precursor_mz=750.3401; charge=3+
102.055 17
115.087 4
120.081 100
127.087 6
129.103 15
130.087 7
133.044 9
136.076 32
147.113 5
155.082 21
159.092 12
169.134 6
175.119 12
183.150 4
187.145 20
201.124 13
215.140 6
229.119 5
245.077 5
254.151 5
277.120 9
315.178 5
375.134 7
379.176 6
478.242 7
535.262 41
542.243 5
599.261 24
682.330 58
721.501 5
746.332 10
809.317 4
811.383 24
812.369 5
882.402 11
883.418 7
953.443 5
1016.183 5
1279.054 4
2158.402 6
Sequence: GPVWSNSLFEDAAEFGYGM[+15.9949]R (highly likely, 90%)
Monoisotopic mass: 2247.9895 Da
Matched intensity: 70%
Protein match: Pyruvate:ferredoxin (Flavodoxin) oxidoreductase (HMPREF9195_00206, A0AA87NRN2)
Residues: 875-894
Assigned peaks: y1 +R = 175.119, y3 +GM[+15.9949] = 379.176, y4 +Y = 542.243, y5 +G = 599.261, y6 +F = 746.332, b2 +GP = 155.082, b3 +V = 254.151, y3-CH4SO = 315.178, y4-CH4SO = 478.242, y5-CH4SO = 535.262, y6-CH4SO = 682.330, a2 = 127.087, internal SL = 201.124, internal ED = 245.077, internal FE = 277.120, imm E = 102.055, imm F = 120.081, imm Y = 136.076, imm W = 159.092

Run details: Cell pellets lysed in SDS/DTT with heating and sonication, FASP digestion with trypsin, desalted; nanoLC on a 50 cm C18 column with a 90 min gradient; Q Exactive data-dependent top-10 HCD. The sample: material: cell pellet. Proteins were cut into peptides with trypsin. Which instrument? Q Exactive.